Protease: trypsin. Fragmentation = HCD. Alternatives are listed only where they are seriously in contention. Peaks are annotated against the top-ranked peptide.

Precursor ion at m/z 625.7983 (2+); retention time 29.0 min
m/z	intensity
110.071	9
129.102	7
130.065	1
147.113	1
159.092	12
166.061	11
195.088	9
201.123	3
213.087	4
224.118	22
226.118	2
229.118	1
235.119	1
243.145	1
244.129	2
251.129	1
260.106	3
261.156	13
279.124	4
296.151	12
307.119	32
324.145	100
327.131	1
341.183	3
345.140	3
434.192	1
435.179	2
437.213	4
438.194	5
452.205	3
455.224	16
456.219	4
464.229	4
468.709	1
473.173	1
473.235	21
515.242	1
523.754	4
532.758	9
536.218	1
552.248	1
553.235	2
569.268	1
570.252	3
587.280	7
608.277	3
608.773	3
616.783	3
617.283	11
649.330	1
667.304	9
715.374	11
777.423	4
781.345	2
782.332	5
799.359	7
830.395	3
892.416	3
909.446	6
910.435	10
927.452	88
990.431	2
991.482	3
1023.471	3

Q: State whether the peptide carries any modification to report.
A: The answer is no.

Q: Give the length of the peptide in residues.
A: 10 amino acid residues.

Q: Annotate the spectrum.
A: 147.113 = y1 +K | 261.156 = y2 +N | 473.235 = y4 +PD | 587.280 = y5 +N | 715.374 = y6 +K | 830.395 = y7 +D | 927.452 = y8 +P | 464.229 = y8 2+ | 532.758 = y9 2+ +H | 324.145 = b2 +WH | 129.102 = y1-H2O | 243.145 = y2-H2O | 244.129 = y2-NH3 | 455.224 = y4-H2O | 569.268 = y5-H2O | 570.252 = y5-NH3 | 909.446 = y8-H2O | 523.754 = y9-H2O 2+ | 296.151 = a2 | 617.283 = precursor-NH3 2+ | 213.087 = PD internal | 235.119 = HP internal | 327.131 = NPD internal | 341.183 = PDK internal | 667.304 = PDKNPD internal | 110.071 = immonium H | 159.092 = immonium W

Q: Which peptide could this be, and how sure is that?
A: WHPDKNPDNK - 99%